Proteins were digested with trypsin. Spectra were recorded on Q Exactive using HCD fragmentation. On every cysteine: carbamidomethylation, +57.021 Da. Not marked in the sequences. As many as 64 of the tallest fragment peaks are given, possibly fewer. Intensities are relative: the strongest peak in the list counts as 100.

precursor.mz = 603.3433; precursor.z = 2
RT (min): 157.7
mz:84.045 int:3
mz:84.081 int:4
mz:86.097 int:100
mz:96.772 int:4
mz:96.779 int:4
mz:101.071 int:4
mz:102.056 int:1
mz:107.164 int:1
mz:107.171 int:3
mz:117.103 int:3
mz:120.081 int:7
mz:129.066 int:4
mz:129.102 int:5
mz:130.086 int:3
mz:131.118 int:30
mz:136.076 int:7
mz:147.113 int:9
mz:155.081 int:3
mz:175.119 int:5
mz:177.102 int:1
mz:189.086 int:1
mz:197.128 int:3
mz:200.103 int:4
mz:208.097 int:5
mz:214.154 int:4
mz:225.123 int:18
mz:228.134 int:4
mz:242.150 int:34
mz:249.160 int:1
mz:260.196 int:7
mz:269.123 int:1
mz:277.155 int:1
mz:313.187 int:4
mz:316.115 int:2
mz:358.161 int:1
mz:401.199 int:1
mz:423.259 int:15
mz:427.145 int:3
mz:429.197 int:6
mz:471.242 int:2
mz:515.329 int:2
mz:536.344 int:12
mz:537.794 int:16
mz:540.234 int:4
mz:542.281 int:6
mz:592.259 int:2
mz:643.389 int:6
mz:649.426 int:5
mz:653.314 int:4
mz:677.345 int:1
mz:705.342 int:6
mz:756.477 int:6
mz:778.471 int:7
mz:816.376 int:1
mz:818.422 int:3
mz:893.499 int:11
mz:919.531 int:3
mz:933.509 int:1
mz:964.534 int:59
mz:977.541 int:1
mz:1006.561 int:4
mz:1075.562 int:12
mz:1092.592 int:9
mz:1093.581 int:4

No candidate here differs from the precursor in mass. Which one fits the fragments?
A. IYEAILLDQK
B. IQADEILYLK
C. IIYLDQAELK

Choice B, IQADEILYLK. Matches among the b and y ions: 3 for A, 11 for B and 3 for C.

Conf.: 0.99
Interpreted peaks: 147.113 y_1 | 260.196 y_2 | 423.259 y_3 | 536.344 y_4 | 649.426 y_5 | 778.471 y_6 | 893.499 y_7 | 964.534 y_8 | 1092.592 y_9 | 242.150 b_2 | 313.187 b_3 | 129.102 y_1-H2O | 130.086 y_1-NH3 | 1075.562 y_9-NH3 | 537.794 y_9-H2O^2 | 225.123 b_2-NH3 | 540.234 b_5-NH3 | 653.314 b_6-NH3 | 214.154 a_2 | 200.103 internal QA | 249.160 internal LY-CO | 277.155 internal LY | 316.115 internal ADE | 358.161 internal DEI | 429.197 internal ADEI | 471.242 internal DEIL | 84.045 immonium E-H2O | 84.081 immonium K-NH3 | 86.097 immonium L/I | 101.071 immonium Q | 102.056 immonium E | 136.076 immonium Y